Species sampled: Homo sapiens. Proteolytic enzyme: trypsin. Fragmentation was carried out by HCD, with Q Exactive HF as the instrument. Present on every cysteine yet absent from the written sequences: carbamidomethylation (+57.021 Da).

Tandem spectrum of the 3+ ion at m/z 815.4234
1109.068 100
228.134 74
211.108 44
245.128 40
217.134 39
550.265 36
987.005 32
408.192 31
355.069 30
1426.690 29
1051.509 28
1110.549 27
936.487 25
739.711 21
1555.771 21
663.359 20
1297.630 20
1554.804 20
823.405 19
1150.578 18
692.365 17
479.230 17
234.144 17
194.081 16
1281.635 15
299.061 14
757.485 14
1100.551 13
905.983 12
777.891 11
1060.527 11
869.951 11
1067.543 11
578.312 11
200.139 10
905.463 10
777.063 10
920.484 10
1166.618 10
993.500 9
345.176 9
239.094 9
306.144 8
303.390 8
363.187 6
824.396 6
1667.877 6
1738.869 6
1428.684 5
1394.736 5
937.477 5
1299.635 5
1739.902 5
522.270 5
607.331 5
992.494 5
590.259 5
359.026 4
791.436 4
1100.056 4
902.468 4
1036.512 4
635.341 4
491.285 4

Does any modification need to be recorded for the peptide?
Nope.

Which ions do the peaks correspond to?
200.139 a2 | 211.108 b2-NH3 | 217.134 PF-CO internal | 228.134 b2 | 234.144 y2 | 245.128 PF internal | 306.144 YAA internal | 345.176 y3-H2O | 363.187 y3 | 408.192 PFY internal | 479.230 PFYA internal | 491.285 y4 | 550.265 PFYAA internal | 578.312 y5 | 692.365 y6 | 739.711 y19+++ | 777.891 y13++ | 823.405 y7 | 869.951 y15++ | 905.463 y16++ | 936.487 y8 | 987.005 y17++ | 1051.509 y9 | 1060.527 y18++ | 1100.056 y19-H2O++ | 1100.551 y19-NH3++ | 1109.068 y19++ | 1150.578 y10 | 1297.630 y11 | 1426.690 y12 | 1554.804 y13 | 1667.877 y14

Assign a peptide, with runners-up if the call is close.
* VQPFYAALKEFVDLMNSKESK - very high, 99%